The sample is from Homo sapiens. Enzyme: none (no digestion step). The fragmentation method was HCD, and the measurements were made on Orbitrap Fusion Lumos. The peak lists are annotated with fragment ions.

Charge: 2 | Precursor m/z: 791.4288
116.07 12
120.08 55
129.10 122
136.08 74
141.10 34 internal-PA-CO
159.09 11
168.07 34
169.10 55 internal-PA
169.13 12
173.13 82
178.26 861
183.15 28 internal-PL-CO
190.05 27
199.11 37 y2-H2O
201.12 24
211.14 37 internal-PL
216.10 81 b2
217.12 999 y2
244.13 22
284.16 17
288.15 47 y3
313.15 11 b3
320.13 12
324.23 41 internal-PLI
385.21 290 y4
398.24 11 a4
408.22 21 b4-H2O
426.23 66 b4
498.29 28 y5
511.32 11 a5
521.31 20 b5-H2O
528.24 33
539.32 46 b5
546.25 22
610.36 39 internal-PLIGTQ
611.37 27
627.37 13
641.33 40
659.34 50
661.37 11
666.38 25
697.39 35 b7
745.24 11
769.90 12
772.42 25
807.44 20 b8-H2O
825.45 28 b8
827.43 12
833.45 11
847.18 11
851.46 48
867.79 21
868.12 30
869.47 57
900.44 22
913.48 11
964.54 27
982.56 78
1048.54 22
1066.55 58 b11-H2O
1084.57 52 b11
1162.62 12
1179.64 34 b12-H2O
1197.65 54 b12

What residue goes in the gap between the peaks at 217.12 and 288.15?
Observed 71.03, residue mass 71.04, matched to alanine (A).

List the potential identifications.
1) SQPLIGTQSTAIPAPT [99%]